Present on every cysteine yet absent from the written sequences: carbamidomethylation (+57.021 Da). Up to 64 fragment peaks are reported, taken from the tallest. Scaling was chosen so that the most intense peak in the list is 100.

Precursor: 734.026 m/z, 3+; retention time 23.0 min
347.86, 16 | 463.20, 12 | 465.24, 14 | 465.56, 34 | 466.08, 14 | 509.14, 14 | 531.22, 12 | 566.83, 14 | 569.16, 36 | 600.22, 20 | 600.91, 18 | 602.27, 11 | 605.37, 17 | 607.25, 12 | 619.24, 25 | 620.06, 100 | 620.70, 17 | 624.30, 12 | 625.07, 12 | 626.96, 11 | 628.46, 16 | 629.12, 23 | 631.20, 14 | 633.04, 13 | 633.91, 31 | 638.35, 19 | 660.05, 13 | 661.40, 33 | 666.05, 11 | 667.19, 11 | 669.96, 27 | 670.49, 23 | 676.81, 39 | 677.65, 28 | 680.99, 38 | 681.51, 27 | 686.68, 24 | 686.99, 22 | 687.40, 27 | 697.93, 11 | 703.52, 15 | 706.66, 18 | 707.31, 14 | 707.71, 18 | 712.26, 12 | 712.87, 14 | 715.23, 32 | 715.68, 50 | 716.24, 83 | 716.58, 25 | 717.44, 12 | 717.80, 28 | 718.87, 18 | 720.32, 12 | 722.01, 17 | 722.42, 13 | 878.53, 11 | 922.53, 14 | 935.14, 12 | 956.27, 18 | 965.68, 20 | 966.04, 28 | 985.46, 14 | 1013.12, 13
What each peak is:
  569.16 y12^2
  626.96 y13^2
  670.49 y14^2
  720.32 y7
  878.53 y18^2
  935.14 b20^2
  965.68 y20^2
Peptide: AAKSSTTTISDGSSDASVSDGKK (fairly high)
Modifications: none | Calculated mass: 2199.0503 Da

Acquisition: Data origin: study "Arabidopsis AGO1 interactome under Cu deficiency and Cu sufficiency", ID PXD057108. This one is from Arabidopsis thaliana. The study searches for proteins interacting with ARGONAUTE 1 (AGO1) in Arabidopsis seedlings grown under copper deficiency or copper sufficiency. Twin-Strep-tagged AGO1 complexes from independent transgenic lines were affinity purified and identified by tandem MS, with a TST-GFP line as a control for nonspecific binding. The proteins had been digested by trypsin. The fragmentation method was CID, and the measurements were made on Orbitrap Fusion. Expect fragment mass errors of up to 0.5 m/z.